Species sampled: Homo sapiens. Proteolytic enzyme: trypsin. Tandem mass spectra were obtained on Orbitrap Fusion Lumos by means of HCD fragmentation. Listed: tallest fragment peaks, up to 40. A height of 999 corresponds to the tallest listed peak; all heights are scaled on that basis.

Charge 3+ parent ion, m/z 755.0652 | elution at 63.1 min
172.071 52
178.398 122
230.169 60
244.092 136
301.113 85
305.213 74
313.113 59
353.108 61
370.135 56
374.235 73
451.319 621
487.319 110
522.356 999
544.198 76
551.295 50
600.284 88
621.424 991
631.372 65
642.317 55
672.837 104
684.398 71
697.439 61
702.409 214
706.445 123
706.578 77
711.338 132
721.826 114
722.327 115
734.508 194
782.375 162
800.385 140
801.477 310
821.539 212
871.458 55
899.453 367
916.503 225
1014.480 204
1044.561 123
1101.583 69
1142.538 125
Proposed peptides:
- (tmtpro)-S(ph)IGSAVDQGNESIVAK(tmtpro) (almost certain, 99%)
PTMs: a TMTpro tag on the N-terminus, phosphorylation on S1 and a TMTpro tag on K16; Elemental formula: C81[13C]14H162N21[15N]4O35P; Mass error: -0.7 ppm; Explained intensity: 81%; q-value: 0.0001; Source protein: Rac GTPase-activating protein 1 (RACGAP1, Q9H0H5); Protein positions: 203-218; Taxon: Homo sapiens
Peak annotations:
172.071 52 GN internal
178.398 122 unassigned
230.169 60 unassigned
244.092 136 DQ internal
301.113 85 DQG internal
305.213 74 cleaved tag
313.113 59 unassigned
353.108 61 unassigned
370.135 56 unassigned
374.235 73 unassigned
451.319 621 y1+
487.319 110 b2-H3PO4+
522.356 999 y2+
544.198 76 unassigned
551.295 50 unassigned
600.284 88 unassigned
621.424 991 y3+
631.372 65 b4-H3PO4+
642.317 55 b3+
672.837 104 unassigned
684.398 71 unassigned
697.439 61 unassigned
702.409 214 b5-H3PO4+
706.445 123 unassigned
706.578 77 unassigned
711.338 132 b4-H2O+
721.826 114 unassigned
722.327 115 unassigned
734.508 194 y4+
782.375 162 b5-H2O+
800.385 140 b5+
801.477 310 b6-H3PO4+
821.539 212 y5+
871.458 55 a6+
899.453 367 b6+
916.503 225 b7-H3PO4+
1014.480 204 b7+
1044.561 123 b8-H3PO4+
1101.583 69 b9-H3PO4+
1142.538 125 b8+